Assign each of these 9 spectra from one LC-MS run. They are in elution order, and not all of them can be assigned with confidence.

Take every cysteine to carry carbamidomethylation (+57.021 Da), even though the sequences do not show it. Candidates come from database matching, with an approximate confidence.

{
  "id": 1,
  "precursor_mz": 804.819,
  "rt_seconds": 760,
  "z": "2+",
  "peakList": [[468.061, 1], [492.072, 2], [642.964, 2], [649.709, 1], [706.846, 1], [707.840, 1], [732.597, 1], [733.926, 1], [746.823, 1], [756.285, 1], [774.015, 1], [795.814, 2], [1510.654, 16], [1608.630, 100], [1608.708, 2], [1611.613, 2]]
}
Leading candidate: GRS(+79.97)TDSEVSQS(+79.97)PAK
Probability correct: 15%
Not ruled out: GRSTDS(+79.97)EVSQS(+79.97)PAK (confidence 10%); GRST(+79.97)DSEVSQS(+79.97)PAK (confidence 10%); GRSTDSEVS(+79.97)QS(+79.97)PAK (confidence 5%)
Localization is not certain.
Peak identities, taking the likeliest candidate:
p-H2O²⁺: 795.81
p: 1608.63

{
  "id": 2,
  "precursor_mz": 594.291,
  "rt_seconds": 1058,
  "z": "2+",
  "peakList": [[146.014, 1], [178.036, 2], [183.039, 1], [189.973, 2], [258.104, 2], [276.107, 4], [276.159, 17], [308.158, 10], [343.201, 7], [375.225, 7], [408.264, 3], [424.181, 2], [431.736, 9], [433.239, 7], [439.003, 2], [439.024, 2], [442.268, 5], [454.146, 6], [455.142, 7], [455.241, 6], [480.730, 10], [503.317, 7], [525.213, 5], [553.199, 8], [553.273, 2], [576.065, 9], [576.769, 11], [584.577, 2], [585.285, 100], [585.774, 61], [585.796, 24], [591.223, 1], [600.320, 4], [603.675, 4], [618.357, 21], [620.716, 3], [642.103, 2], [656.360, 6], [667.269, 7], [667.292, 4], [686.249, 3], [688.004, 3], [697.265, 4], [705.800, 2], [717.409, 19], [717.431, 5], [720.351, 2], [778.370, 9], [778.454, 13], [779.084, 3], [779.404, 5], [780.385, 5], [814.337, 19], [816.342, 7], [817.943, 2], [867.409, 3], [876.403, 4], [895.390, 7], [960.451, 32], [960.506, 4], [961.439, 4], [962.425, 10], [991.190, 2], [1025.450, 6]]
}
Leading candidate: QVY(+79.97)VDKVEK
Probability correct: 99%
Monoisotopic mass: 1186.5635 Da; Explained intensity: 55%; Protein match: Angiomotin (AMOT, Q4VCS5); Organism: Homo sapiens; Residues whose order the peaks leave open: Q1-V2, E8-K9
Peak identities:
y2: 276.16
y3: 375.23
y4: 503.32
y5: 618.36
y6: 717.41
y7: 960.45
y7²⁺: 480.73
b3-NH3: 454.15
b4-NH3: 553.20
b7-NH3: 895.39
p-H2O²⁺: 585.29
p-NH3²⁺: 585.77
VDK internal: 343.20
VDKV internal: 442.27

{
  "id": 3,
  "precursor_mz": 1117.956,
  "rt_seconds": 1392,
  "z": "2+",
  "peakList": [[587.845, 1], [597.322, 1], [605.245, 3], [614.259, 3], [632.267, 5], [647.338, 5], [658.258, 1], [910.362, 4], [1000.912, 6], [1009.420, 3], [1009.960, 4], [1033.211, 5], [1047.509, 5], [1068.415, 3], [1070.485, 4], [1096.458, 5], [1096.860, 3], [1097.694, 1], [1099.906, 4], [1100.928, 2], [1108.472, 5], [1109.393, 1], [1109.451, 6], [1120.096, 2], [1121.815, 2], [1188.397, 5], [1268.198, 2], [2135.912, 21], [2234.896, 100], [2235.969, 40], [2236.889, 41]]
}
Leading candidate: MSPMGTASGSNS(+79.97)PTSDSASVQR
Probability correct: 40%
Not ruled out: MSPMGTASGS(+79.97)NSPTSDSASVQR (confidence 10%); MSPMGTAS(+79.97)GSNSPTSDSASVQR (confidence 5%)
Localization is not certain.
Peak identities, taking the likeliest candidate:
y6: 647.34
y10: 1047.51
b6: 605.25
b12: 1188.40
b7-H2O: 658.26
p-NH3²⁺: 1109.45
p: 2234.90

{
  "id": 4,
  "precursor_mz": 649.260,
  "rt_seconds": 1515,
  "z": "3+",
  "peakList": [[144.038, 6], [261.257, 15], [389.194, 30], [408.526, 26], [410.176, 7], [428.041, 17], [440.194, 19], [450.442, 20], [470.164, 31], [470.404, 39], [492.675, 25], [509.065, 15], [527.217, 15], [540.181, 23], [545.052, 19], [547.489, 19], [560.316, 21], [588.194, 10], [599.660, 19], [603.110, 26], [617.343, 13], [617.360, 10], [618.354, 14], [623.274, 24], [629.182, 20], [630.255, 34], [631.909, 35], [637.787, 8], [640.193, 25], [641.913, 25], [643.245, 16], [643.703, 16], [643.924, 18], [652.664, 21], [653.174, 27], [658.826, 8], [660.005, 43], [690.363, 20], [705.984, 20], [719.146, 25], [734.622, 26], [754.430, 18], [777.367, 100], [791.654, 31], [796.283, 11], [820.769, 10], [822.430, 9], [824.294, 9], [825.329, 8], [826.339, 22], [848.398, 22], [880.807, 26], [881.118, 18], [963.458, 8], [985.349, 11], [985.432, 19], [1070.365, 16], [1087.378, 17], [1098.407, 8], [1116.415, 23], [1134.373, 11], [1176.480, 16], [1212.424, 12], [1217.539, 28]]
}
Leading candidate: DGTGHY(+79.97)LCNACGLYHK
Probability correct: 85%
Not ruled out: DGT(+79.97)GHYLCNACGLYHK (confidence 5%)
Localization is not certain.
Monoisotopic mass: 1944.7648 Da; Explained intensity: 17%; Residues whose order the peaks leave open: D1-L7, L13-K16
Peak identities, taking the likeliest candidate:
y4: 560.32
y5: 617.34
y6: 777.37
y6²⁺: 389.19
y7: 848.40
b7: 824.29
b8²⁺: 492.68

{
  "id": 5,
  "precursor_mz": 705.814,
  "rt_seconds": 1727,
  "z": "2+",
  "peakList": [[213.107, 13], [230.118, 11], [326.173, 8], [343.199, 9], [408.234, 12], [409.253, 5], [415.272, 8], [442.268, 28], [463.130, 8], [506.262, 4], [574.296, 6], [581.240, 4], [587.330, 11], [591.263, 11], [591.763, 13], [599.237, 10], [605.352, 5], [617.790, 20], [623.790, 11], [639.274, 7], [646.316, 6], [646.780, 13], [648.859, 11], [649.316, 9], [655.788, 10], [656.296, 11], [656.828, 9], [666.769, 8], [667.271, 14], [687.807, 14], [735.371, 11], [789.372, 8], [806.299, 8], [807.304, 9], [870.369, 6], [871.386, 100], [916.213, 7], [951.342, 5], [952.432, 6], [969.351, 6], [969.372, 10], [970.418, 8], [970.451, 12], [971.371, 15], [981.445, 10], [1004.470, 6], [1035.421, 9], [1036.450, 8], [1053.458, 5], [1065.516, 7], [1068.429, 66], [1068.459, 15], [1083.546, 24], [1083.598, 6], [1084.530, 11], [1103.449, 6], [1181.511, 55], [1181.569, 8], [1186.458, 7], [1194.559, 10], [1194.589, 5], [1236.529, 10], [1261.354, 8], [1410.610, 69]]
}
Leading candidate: TQIVYS(+79.97)DDVYK
Probability correct: 99%
Monoisotopic mass: 1409.6116 Da; Explained intensity: 47%; Protein match: Negative elongation factor E (NELFE, P18615); Organism: Homo sapiens; Residues whose order the peaks leave open: T1-Q2, S6-D8, V9-K11
Peak identities:
y3: 409.25
y6: 806.30
y7: 969.35
y8: 1068.43
y9: 1181.51
y9²⁺: 591.26
b2: 230.12
b3: 343.20
b4: 442.27
y4-H2O: 506.26
y7-H3PO4: 871.39
y7-H2O: 951.34
y8-H3PO4: 970.45
y9-H3PO4: 1083.55
y10-NH3²⁺: 646.78
b3-NH3: 326.17
b5-H2O: 587.33
b7-H3PO4: 789.37
p-H3PO4²⁺: 656.83
y9²⁺ iso1: 591.76

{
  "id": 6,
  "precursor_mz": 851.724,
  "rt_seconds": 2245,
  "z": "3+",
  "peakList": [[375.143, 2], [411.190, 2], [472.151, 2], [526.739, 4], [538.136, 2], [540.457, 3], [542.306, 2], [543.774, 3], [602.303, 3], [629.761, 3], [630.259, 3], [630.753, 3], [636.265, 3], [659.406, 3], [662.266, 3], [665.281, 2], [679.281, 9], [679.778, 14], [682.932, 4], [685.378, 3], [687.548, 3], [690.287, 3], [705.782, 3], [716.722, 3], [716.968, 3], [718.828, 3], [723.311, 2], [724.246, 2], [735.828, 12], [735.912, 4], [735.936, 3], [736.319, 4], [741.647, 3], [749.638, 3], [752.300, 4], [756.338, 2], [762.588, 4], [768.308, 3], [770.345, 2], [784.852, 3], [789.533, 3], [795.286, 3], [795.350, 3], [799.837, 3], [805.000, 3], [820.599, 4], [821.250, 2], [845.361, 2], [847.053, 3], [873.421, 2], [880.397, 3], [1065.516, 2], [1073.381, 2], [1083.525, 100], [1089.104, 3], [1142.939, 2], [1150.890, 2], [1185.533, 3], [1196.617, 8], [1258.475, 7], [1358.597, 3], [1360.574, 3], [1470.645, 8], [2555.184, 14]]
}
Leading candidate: IIDKEGDDY(+79.97)EVIPNSNFYVSR
Probability correct: 60%
Peak identities:
y9: 1083.53
y10: 1196.62
b10: 1258.48
b11²⁺: 679.28
b12: 1470.65
b12²⁺: 735.83
y9-H2O: 1065.52
Y(+79.97)EV internal: 472.15
PNSNFY internal: 723.31
b11²⁺ iso1: 679.78

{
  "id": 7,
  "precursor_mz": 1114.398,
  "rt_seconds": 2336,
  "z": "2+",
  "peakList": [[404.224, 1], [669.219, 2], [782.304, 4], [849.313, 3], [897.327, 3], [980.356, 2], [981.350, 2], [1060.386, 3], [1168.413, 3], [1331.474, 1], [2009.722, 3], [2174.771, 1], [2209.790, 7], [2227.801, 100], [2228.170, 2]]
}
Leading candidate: SMGYDDLDYGMMSDY(+79.97)GTAR
Probability correct: 80%
Not ruled out: SMGYDDLDYGMMS(+79.97)DYGTAR (confidence 10%)
Localization is not certain.
Protein match: Catenin delta-1 (CTNND1, O60716); Organism: Homo sapiens
Peak identities, taking the likeliest candidate:
y4: 404.22
y7: 849.31
y8: 980.36
y10: 1168.41
y11: 1331.47
y17: 2009.72
b6: 669.22
b7: 782.30
b8: 897.33
b9: 1060.39
p: 2227.80

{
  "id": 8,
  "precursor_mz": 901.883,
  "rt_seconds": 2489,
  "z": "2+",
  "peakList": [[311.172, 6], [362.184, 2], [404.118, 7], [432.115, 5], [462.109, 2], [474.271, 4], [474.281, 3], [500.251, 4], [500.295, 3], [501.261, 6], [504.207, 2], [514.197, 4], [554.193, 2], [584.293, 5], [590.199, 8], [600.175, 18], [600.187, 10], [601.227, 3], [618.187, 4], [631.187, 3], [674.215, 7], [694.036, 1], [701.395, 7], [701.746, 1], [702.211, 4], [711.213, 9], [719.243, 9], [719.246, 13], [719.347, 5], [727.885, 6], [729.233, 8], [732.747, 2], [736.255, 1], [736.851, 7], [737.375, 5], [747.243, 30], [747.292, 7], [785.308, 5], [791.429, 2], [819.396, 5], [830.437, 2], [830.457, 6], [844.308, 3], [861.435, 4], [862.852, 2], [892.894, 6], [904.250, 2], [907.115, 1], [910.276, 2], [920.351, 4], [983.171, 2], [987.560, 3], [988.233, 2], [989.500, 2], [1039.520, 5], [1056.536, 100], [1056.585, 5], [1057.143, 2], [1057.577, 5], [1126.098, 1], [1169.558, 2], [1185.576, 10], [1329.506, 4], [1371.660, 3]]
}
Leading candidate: Y(+79.97)STWEPEENILDAR
Probability correct: 98%
Monoisotopic mass: 1801.7560 Da; Explained intensity: 59%; Protein match: Chromobox protein homolog 8 (CBX8, Q9HC52); Organism: Homo sapiens; Residues whose order the peaks leave open: Y1-S2, N9-I10, L11-R14
Peak identities:
y4: 474.27
y6: 701.40
y7: 830.44
y9: 1056.54
y10: 1185.58
y11: 1371.66
y12²⁺: 736.85
b3: 432.12
b4: 618.19
b5: 747.24
b6: 844.31
b10: 1329.51
y9-NH3: 1039.52
y10-H2O²⁺: 584.29
b4-H2O: 600.19
b5-H2O: 729.23
a3: 404.12
a4: 590.20
a5: 719.25
p-H2O²⁺: 892.89
STWE internal: 504.21

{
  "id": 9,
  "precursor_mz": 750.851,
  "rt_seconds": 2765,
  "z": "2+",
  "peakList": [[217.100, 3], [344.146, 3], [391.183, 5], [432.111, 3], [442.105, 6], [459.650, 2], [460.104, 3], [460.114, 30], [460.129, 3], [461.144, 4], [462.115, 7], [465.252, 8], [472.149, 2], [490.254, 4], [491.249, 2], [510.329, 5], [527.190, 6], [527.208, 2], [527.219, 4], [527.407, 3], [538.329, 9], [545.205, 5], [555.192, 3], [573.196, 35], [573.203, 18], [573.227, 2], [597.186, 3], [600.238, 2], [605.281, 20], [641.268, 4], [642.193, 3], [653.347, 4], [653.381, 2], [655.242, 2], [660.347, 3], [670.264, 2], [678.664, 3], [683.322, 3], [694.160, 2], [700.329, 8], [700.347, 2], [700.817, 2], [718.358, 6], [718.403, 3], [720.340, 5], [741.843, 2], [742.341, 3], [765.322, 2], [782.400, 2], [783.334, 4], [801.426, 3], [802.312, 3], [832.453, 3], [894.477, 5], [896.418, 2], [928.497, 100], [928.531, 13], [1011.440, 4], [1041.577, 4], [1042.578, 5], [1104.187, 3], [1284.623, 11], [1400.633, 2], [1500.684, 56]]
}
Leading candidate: TDY(+79.97)IPLLDVDEK
Probability correct: 99%
Monoisotopic mass: 1499.6797 Da; Explained intensity: 69%; Protein match: Microtubule-associated protein 4 (MAP4, P27816); Organism: Homo sapiens; Residues whose order the peaks leave open: P5-L6, D10-K12
Peak identities:
y3: 391.18
y4: 490.25
y5: 605.28
y6: 718.36
y8: 928.50
y9: 1041.58
y10: 1284.62
y11²⁺: 700.33
b3: 460.11
b4: 573.20
b6: 783.33
b7: 896.42
b8: 1011.44
y6-H2O: 700.35
b3-H2O: 442.11
b4-H2O: 555.19
b6-H2O: 765.32
a3: 432.11
a4: 545.21
p-H2O²⁺: 741.84
p-NH3²⁺: 742.34
p: 1500.68
VDE internal: 344.15
DY(+79.97)I internal: 472.15
PLLDV internal: 538.33
PLLDVD internal: 653.35

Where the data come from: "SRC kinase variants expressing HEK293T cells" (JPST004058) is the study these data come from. This one is from Homo sapiens. Sample details: strain: HEK293T; material: cell lysate; extract: TiO2 phosphopeptide enrichment. The enzyme used for digestion was trypsin.